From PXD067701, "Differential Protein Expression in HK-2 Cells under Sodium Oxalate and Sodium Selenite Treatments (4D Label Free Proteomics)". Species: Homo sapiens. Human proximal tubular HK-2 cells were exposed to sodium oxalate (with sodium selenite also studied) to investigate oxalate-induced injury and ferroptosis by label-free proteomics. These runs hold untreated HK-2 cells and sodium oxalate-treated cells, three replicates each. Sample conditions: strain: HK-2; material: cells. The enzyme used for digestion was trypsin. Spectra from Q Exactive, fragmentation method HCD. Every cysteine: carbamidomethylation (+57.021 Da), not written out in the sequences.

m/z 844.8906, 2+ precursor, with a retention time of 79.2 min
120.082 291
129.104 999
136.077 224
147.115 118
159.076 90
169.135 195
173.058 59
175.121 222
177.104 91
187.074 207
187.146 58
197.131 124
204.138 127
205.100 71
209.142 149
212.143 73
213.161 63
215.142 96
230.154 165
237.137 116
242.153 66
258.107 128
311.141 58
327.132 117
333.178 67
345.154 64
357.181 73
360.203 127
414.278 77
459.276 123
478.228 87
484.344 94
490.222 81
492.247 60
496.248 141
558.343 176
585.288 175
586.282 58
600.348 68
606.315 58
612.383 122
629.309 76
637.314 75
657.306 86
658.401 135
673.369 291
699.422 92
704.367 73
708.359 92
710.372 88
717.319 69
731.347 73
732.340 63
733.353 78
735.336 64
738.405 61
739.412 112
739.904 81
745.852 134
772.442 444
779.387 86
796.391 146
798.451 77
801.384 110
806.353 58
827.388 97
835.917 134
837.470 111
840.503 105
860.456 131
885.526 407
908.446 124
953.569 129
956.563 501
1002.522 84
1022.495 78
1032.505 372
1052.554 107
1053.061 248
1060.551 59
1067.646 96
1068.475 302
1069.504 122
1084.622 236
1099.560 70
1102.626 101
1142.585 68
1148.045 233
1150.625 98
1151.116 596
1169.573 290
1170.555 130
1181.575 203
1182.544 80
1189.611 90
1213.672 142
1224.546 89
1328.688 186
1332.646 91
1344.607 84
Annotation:
- y1 +K, 147.115
- y5, 637.314
- y6 +A, 708.359
- y7 +A, 779.387
- y8 +E, 908.446
- y9 +C, 1068.475
- y11 +YI, 1344.607
- b2 +DA, 187.074
- b3 +A, 258.107
- y1-18, 129.104
- b4-18, 327.132
- a2, 159.076
- F immonium, 120.082
- Y immonium, 136.077
Proposed peptides:
#1 DAASYICEAAFDEVK (prob. 0.90)
Calculated monoisotopic mass: 1687.7400 Da; Precursor mass error: +15.8 ppm; Matched intensity: 21%; Bonds covered: 9 of 14; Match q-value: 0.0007; Observed mass: 1687.767 Da; Order not shown by the fragments: D1-A2, Y5-I6, F11-V14